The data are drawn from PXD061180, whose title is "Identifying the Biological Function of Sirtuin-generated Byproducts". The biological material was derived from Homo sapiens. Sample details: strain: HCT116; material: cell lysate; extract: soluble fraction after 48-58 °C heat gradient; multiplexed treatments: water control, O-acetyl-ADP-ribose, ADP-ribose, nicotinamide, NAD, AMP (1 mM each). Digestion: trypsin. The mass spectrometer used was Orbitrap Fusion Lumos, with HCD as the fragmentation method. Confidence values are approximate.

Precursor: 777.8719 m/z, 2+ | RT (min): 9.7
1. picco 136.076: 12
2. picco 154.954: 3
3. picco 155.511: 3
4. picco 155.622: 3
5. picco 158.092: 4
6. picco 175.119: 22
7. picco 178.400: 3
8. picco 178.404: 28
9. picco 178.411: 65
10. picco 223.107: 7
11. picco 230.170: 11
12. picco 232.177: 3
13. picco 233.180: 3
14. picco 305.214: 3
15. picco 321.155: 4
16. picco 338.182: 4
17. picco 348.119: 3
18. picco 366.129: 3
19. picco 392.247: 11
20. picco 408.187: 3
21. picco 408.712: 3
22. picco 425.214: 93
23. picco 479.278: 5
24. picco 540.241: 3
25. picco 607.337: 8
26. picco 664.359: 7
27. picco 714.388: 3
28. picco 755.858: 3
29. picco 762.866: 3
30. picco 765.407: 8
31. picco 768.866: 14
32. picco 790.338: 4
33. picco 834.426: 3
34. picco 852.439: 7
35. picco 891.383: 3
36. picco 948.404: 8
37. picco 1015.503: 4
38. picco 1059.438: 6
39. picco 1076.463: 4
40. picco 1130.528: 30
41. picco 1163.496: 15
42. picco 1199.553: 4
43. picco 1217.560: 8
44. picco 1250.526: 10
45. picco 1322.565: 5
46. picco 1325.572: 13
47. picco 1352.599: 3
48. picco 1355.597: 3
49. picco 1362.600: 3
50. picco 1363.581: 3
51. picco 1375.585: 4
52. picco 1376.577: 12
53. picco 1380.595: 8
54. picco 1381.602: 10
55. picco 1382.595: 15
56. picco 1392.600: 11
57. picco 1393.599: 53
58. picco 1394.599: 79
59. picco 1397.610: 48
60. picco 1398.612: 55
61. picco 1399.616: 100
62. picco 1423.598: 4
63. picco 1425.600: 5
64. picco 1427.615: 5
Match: [TMTpro]-SSQGTSYDSYR
Assignment confidence: 99%
Modified residues: a TMTpro tag on the N-terminus | Chemical formula: C59[13C]7H100N16[15N]2O25 | Calculated monoisotopic mass: 1553.7283 Da | Precursor mass error: +0.6 ppm | Backbone bonds with an ion: 10 of 10 | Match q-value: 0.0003 | Source protein: Gem-associated protein 4 (GEMIN4, P57678) | Position in protein: 337-347 | Species: Homo sapiens | Precursor neutral mass: 1553.729 Da | Residues whose order the peaks leave open: none
Peak assignments: 136.076 immonium Y, 158.092 y1-NH3, 175.119 y1, 305.214 intact tag, 321.155 y2-NH3, 338.182 y2, 348.119 internal SYD-H2O, 366.129 internal SYD, 392.247 b1, 408.187 y3-NH3, 425.214 y3, 479.278 b2, 540.241 y4, 607.337 b3, 664.359 b4, 765.407 b5, 768.866 precursor-H2O²⁺, 790.338 y6, 834.426 b6-H2O, 852.439 b6, 891.383 y7, 948.404 y8, 1015.503 b7, 1059.438 y9-NH3, 1076.463 y9, 1130.528 b8, 1163.496 y10, 1199.553 b9-H2O, 1217.560 b9